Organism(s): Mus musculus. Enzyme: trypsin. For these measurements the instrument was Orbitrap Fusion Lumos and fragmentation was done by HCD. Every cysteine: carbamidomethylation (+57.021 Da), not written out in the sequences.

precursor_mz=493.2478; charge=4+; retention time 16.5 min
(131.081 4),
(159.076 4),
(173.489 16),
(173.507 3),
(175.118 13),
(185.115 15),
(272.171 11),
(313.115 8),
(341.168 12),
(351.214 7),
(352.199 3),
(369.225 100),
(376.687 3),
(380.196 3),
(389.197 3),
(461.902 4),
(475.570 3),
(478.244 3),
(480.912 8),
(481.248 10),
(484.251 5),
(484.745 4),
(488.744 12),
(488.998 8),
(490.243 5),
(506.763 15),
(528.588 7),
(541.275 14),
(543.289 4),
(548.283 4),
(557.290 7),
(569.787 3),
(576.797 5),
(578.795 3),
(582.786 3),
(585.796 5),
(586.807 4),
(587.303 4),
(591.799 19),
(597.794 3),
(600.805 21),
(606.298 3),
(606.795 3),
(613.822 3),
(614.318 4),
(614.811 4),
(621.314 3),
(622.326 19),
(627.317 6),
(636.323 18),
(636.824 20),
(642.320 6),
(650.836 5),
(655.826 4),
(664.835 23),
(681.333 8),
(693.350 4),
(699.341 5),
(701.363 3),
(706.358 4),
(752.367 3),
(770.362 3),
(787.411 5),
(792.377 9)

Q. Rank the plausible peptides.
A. TRRPKEEDTSAGTGDPPR - 99%

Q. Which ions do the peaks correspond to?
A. y1 = 175.118, y2 = 272.171, y3 = 369.225, y3²⁺ = 185.115, y4 = 484.251, y5 = 541.275, y6 = 642.320, y7 = 699.341, b8²⁺ = 506.763, b9²⁺ = 557.290, b10²⁺ = 600.805, b11²⁺ = 636.323, b12²⁺ = 664.835, y3-H2O = 351.214, y3-NH3 = 352.199, y7-H2O = 681.333, y7-H2O²⁺ = 341.168, y8-H2O = 752.367, y8-H2O²⁺ = 376.687, y15-NH3²⁺ = 770.362, b9-H2O²⁺ = 548.283, b10-H2O²⁺ = 591.799, b11-H2O²⁺ = 627.317, b12-H2O²⁺ = 655.826, b13-H2O²⁺ = 706.358, b15-H2O²⁺ = 792.377, p-H2O⁴⁺ = 488.744, p-NH3⁴⁺ = 488.998, internal-SA-CO = 131.081, internal-SA = 159.076, b11²⁺ M+1 = 636.824